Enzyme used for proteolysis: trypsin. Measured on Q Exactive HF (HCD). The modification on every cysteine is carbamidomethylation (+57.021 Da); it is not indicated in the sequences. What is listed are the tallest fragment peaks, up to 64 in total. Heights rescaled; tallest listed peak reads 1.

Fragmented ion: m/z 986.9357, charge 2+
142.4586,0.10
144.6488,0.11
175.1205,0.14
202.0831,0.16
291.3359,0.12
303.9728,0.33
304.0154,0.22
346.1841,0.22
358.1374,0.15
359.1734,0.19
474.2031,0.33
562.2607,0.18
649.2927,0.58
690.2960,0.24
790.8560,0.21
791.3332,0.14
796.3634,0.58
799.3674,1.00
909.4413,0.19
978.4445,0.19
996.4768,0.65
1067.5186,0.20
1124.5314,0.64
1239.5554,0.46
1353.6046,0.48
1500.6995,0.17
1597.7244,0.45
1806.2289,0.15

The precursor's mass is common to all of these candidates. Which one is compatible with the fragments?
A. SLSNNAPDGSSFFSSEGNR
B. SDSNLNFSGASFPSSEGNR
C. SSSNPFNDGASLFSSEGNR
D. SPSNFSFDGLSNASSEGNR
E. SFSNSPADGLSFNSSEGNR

C
How many b and y ions match? 6 for A, 4 for B, 14 for C, 5 for D and 5 for E.

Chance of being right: 99%
Annotation:
175.1205,y1+
202.0831,internal SN
346.1841,y3+
358.1374,b4-H2O+
359.1734,internal NPF
474.2031,internal PFND
562.2607,y5+
649.2927,y6+
790.8560,y15-NH3++
796.3634,y7+
799.3674,y15++
909.4413,y8+
996.4768,y9+
1067.5186,y10+
1124.5314,y11+
1239.5554,y12+
1353.6046,y13+
1500.6995,y14+
1597.7244,y15+